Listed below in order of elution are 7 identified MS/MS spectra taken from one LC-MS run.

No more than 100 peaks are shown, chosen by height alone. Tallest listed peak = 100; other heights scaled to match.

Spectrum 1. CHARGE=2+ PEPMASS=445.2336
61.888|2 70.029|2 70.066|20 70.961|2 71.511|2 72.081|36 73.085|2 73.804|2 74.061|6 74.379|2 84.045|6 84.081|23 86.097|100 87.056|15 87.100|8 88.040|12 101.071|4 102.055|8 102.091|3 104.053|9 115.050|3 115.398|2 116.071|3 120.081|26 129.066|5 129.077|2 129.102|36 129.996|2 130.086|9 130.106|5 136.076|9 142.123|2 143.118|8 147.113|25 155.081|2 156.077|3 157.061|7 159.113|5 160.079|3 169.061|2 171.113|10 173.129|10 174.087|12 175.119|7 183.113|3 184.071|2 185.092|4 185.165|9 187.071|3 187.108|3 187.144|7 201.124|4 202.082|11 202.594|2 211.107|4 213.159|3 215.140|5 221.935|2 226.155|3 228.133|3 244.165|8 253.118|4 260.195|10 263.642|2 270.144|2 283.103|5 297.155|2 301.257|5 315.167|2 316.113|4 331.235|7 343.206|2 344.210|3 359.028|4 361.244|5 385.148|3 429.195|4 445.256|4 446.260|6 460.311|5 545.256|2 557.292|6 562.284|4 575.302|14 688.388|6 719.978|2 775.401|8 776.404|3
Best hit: NSIEDALK
ID confidence: 98%
Matched intensity: 49%
Matched peaks:
- 84.045: immonium E-18
- 84.081: immonium K-17
- 86.097: immonium L/I
- 87.056: a1
- 87.100: immonium L/I iso1
- 88.040: immonium D
- 102.055: immonium E
- 129.102: y1-18
- 130.086: y1-17
- 130.106: y1-18 iso1
- 147.113: y1
- 174.087: a2
- 184.071: b2-18
- 202.082: b2
- 260.195: y2
- 297.155: b3-18
- 315.167: b3
- 316.113: EDA internal
- 331.235: y3
- 429.195: IEDA internal
- 557.292: y5-18
- 575.302: y5
- 688.388: y6

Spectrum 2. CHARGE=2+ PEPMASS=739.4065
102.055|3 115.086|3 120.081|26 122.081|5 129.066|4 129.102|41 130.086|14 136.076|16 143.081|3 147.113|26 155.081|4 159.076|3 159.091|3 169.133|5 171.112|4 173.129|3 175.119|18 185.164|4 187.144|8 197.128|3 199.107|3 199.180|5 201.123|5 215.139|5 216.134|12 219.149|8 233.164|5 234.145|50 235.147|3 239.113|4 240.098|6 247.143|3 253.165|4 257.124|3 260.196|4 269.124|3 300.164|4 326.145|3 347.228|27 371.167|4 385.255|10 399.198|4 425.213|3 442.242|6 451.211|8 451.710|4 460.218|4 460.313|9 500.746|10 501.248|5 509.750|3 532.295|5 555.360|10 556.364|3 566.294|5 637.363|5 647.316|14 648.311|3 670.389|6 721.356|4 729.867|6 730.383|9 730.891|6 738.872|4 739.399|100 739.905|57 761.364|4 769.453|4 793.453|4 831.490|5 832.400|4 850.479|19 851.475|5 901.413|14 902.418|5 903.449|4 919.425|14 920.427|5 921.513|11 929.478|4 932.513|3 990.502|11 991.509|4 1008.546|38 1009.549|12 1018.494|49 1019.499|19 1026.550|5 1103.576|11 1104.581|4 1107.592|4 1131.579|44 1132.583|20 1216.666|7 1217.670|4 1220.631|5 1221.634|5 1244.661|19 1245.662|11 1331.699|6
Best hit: LRFDDNASVIISK
ID confidence: 99%
Matched intensity: 67%
Matched peaks:
- 120.081: immonium F
- 129.102: y1-18
- 130.086: y1-17
- 147.113: y1
- 159.076: AS internal
- 173.129: IS-28 internal
- 201.123: IS internal
- 216.134: y2-18
- 234.145: y2
- 235.147: y2 iso1
- 253.165: b2-17
- 347.228: y3
- 451.211: b8-18^2
- 451.710: b8-18^2 iso1
- 460.218: b8^2
- 460.313: y4
- 500.746: b9-18^2
- 501.248: b9-18^2 iso1
- 509.750: b9^2
- 532.295: b4
- 566.294: b10^2
- 647.316: b5
- 739.399: precursor^2
- 739.905: precursor^2 iso1
- 761.364: b6
- 831.490: y8
- 832.400: b7
- 901.413: b8-18
- 902.418: b8-18 iso1
- 919.425: b8
- 920.427: b8 iso1
- 990.502: a9
- 991.509: a9 iso1
- 1018.494: b9
- 1019.499: b9 iso1
- 1103.576: a10
- 1104.581: a10 iso1
- 1131.579: b10
- 1132.583: b10 iso1
- 1216.666: a11
- 1217.670: a11 iso1
- 1244.661: b11
- 1245.662: b11 iso1
- 1331.699: b12

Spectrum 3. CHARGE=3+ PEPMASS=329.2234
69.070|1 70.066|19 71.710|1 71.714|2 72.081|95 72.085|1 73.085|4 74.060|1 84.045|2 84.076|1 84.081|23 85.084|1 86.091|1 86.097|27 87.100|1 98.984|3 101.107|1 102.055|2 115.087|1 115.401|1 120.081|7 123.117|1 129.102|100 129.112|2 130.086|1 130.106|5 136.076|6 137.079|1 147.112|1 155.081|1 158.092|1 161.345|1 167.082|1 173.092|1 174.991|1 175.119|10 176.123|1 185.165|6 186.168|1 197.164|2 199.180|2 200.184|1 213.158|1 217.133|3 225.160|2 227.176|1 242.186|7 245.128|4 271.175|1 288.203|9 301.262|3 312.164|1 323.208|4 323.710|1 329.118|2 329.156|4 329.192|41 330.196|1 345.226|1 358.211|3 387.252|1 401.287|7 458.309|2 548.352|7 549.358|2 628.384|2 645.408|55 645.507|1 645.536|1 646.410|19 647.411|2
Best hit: VLKPFLLR
ID confidence: 99%
Matched intensity: 63%
Matched peaks:
- 70.066: immonium P
- 72.081: immonium V
- 73.085: immonium V iso1
- 84.081: immonium K-17
- 85.084: immonium K-17 iso1
- 86.097: immonium L/I
- 87.100: immonium L/I iso1
- 101.107: immonium K
- 120.081: immonium F
- 129.112: immonium R
- 158.092: y1-17
- 175.119: y1
- 176.123: y1 iso1
- 185.165: a2
- 186.168: a2 iso1
- 199.180: LL-28 internal
- 213.158: b2
- 217.133: PF-28 internal
- 227.176: LL internal
- 242.186: LK internal
- 245.128: PF internal
- 271.175: y2-17
- 288.203: y2
- 323.208: y5^2
- 323.710: y5^2 iso1
- 358.211: PFL internal
- 387.252: y6^2
- 401.287: y3
- 548.352: y4
- 549.358: y4 iso1
- 628.384: y5-17
- 645.408: y5
- 646.410: y5 iso1
- 647.411: y5 iso2

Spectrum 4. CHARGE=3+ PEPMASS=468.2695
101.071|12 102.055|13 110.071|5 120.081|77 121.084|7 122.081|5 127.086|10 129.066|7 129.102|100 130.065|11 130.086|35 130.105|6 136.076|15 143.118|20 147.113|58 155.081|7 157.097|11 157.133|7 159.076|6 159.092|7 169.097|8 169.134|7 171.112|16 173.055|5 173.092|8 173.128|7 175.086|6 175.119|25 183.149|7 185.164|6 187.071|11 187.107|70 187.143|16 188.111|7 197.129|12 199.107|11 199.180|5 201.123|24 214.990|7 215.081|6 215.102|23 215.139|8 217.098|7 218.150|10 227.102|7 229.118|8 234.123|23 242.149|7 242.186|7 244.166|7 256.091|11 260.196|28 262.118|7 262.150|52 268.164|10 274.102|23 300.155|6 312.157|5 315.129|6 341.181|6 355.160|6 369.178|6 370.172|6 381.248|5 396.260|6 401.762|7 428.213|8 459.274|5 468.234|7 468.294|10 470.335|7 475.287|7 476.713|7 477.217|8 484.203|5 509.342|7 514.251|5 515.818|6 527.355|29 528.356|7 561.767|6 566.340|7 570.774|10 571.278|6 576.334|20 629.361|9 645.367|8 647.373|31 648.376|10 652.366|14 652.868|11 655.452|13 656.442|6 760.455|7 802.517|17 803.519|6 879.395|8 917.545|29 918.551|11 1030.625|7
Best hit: VGDTLDFKGPILK
ID confidence: 99%
Matched intensity: 44%
Matched peaks:
- 120.081: immonium F
- 121.084: immonium F iso1
- 129.102: a2
- 130.086: y1-17
- 130.105: a2 iso1
- 147.113: y1
- 157.097: b2
- 187.143: y3^2
- 242.186: y2-18
- 256.091: GDT-18 internal
- 260.196: y2
- 268.164: GPI internal
- 274.102: GDT internal
- 355.160: b4-18
- 381.248: GPIL internal
- 396.260: KGPI internal
- 401.762: y7^2
- 459.274: y8^2
- 470.335: y4
- 515.818: y9^2
- 527.355: y5
- 528.356: y5 iso1
- 566.340: y10^2
- 652.366: y12^2
- 652.868: y12^2 iso1
- 655.452: y6
- 802.517: y7
- 803.519: y7 iso1
- 917.545: y8
- 918.551: y8 iso1
- 1030.625: y9
Further peaks fit a co-eluting peptide: DVLGEQIATNTLK, charge 3, m/z 467.92; its peaks: b2 215.102, y4 475.287, b5 514.251, y5 576.334, y6 647.373, y7 760.455

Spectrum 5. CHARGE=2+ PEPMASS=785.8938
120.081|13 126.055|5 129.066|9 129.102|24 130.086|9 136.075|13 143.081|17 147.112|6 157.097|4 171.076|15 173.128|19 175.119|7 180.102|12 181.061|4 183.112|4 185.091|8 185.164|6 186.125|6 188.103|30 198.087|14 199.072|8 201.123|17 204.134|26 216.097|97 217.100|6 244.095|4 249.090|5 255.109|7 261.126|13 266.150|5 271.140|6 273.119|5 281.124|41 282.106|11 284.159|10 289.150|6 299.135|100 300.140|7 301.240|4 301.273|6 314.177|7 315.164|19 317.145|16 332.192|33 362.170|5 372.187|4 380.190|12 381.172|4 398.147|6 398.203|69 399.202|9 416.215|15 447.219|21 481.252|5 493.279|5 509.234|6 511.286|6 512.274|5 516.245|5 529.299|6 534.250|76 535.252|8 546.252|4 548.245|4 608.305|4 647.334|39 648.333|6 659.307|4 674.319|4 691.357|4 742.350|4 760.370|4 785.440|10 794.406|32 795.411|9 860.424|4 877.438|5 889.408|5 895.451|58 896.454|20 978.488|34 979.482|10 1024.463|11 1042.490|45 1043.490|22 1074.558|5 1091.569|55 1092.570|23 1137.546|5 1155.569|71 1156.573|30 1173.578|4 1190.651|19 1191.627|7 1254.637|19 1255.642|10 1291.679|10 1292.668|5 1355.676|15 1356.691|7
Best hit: NTTVLM[Oxidation]TFISDQGK
ID confidence: 99%
Matched intensity: 76%
Matched peaks:
- 120.081: immonium F
- 129.102: y1-18
- 130.086: y1-17
- 147.112: y1
- 173.128: TV-28 internal
- 183.112: TV-18 internal
- 186.125: y2-18
- 188.103: a2
- 198.087: b2-18
- 199.072: b2-17
- 201.123: TV internal
- 204.134: y2
- 216.097: b2
- 217.100: b2 iso1
- 249.090: M[Oxidation]T internal
- 261.126: LM[Oxidation] internal
- 289.150: a3
- 299.135: b3-18
- 300.140: b3-18 iso1
- 315.164: y3-17
- 317.145: b3
- 332.192: y3
- 398.203: b4-18
- 416.215: b4
- 447.219: y4
- 511.286: b5-18
- 512.274: b5-17
- 516.245: y5-18
- 529.299: b5
- 534.250: y5
- 535.252: y5 iso1
- 647.334: y6
- 648.333: y6 iso1
- 659.307: b6-17
- 794.406: y7
- 795.411: y7 iso1
- 877.438: y8-18
- 895.451: y8
- 896.454: y8 iso1
- 978.488: y9-64
- 1042.490: y9
- 1043.490: y9 iso1
- 1091.569: y10-64
- 1092.570: y10-64 iso1
- 1155.569: y10
- 1156.573: y10 iso1
- 1254.637: y11
- 1255.642: y11 iso1
- 1291.679: y12-64
- 1355.676: y12
- 1356.691: y12 iso1

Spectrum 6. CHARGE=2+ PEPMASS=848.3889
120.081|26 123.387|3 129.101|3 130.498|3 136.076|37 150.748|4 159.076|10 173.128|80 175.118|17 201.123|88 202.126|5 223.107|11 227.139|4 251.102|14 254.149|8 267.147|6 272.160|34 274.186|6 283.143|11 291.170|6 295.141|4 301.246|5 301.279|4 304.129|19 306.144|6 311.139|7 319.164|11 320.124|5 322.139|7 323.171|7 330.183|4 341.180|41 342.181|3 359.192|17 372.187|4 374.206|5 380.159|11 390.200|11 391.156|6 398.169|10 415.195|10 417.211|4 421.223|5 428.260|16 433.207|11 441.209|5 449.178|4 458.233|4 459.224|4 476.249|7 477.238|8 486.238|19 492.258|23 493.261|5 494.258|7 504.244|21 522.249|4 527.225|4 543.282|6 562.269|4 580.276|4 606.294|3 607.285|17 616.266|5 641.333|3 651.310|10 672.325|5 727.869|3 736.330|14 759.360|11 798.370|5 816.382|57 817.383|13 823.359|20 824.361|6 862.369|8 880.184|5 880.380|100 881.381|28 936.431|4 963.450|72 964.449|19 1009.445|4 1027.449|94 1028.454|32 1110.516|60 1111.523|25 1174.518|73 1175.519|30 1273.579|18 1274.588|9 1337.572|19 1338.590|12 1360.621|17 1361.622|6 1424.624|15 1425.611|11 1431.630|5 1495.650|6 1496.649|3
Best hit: SLASYFFGSEDAM[Oxidation]VR
ID confidence: 99%
Matched intensity: 85%
Matched peaks:
- 120.081: immonium F
- 136.076: immonium Y
- 159.076: AS internal
- 173.128: a2
- 175.118: y1
- 201.123: b2
- 202.126: b2 iso1
- 223.107: SY-28 internal
- 251.102: SY internal
- 254.149: b3-18
- 267.147: FF-28 internal
- 272.160: b3
- 274.186: y2
- 283.143: YF-28 internal
- 295.141: FF internal
- 304.129: ASY-18 internal
- 311.139: YF internal
- 322.139: ASY internal
- 341.180: b4-18
- 342.181: b4-18 iso1
- 359.192: b4
- 380.159: SYF-18 internal
- 398.169: SYF internal
- 421.223: y3
- 428.260: y4-64
- 492.258: y4
- 493.261: y4 iso1
- 494.258: a5
- 504.244: b5-18
- 522.249: b5
- 607.285: y5
- 651.310: b6-18
- 672.325: y6-64
- 736.330: y6
- 759.360: y7-64
- 816.382: y8-64
- 817.383: y8-64 iso1
- 823.359: y7
- 824.361: y7 iso1
- 862.369: y8-18
- 880.380: y8
- 881.381: y8 iso1
- 963.450: y9-64
- 964.449: y9-64 iso1
- 1009.445: y9-18
- 1027.449: y9
- 1028.454: y9 iso1
- 1110.516: y10-64
- 1111.523: y10-64 iso1
- 1174.518: y10
- 1175.519: y10 iso1
- 1273.579: y11-64
- 1274.588: y11-64 iso1
- 1337.572: y11
- 1360.621: y12-64
- 1361.622: y12-64 iso1
- 1424.624: y12
- 1495.650: y13
- 1496.649: y13 iso1

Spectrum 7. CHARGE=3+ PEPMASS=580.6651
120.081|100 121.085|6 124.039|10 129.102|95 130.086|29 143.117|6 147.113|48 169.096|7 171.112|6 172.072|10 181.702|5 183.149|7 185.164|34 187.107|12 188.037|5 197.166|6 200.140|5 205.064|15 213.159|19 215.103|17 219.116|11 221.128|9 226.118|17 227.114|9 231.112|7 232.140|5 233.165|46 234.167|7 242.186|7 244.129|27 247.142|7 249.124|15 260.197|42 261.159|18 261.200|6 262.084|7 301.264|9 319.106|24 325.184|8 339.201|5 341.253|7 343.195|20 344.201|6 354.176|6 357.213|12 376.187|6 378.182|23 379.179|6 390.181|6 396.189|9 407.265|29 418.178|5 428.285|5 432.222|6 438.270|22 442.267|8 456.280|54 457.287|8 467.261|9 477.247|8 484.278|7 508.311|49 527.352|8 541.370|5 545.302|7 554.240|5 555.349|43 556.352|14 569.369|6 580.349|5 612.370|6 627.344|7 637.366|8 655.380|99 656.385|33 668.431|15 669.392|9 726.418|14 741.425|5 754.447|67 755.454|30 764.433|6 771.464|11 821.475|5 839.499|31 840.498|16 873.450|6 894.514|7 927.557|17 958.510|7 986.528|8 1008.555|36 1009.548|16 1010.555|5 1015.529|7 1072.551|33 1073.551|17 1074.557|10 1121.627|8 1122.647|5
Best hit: VDKIVIGGGM[Oxidation]VFTFLK
ID confidence: 99%
Matched intensity: 81%
Matched peaks:
- 120.081: immonium F
- 121.085: immonium F iso1
- 129.102: y1-18
- 130.086: y1-17
- 143.117: IG-28 internal
- 147.113: y1
- 171.112: IG internal
- 172.072: GGG internal
- 185.164: IV-28 internal
- 187.107: a2
- 205.064: GM[Oxidation] internal
- 213.159: IV internal
- 215.103: b2
- 221.128: FT-28 internal
- 231.112: FT-18 internal
- 233.165: FL-28 internal
- 234.167: FL-28 internal iso1
- 242.186: y2-18
- 244.129: DK internal
- 247.142: VF internal
- 249.124: FT internal
- 260.197: y2
- 261.159: FL internal
- 261.200: y2 iso1
- 262.084: GGM[Oxidation] internal
- 319.106: GGGM[Oxidation] internal
- 325.184: b3-18
- 341.253: KIV internal
- 343.195: b3
- 344.201: b3 iso1
- 357.213: DKI internal
- 378.182: FTF-18 internal
- 396.189: FTF internal
- 407.265: y3
- 428.285: a4
- 438.270: b4-18
- 456.280: b4
- 457.287: b4 iso1
- 508.311: y4
- 527.352: a5
- 555.349: b5
- 556.352: b5 iso1
- 637.366: y5-18
- 655.380: y5
- 656.385: y5 iso1
- 668.431: b6
- 754.447: y6
- 755.454: y6 iso1
- 821.475: b9-18
- 839.499: b9
- 840.498: b9 iso1
- 958.510: y8
- 986.528: b10
- 1008.555: y10-64
- 1015.529: y9
- 1072.551: y10
- 1073.551: y10 iso1
- 1074.557: y10 iso2
- 1121.627: y11-64

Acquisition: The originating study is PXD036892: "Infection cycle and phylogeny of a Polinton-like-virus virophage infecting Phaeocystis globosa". The study isolates and characterises a virophage (PgVV-14T) that co-infects the alga Phaeocystis globosa together with the giant virus PgV-14T. Proteomics was done on purified viral particles, a virophage-only lysate, and infected versus control cells at early, middle and late infection (4, 6 and 8 h). Experimental condition: method: Q Exactive HF. The proteins had been digested by trypsin. The experiment used HCD for fragmentation.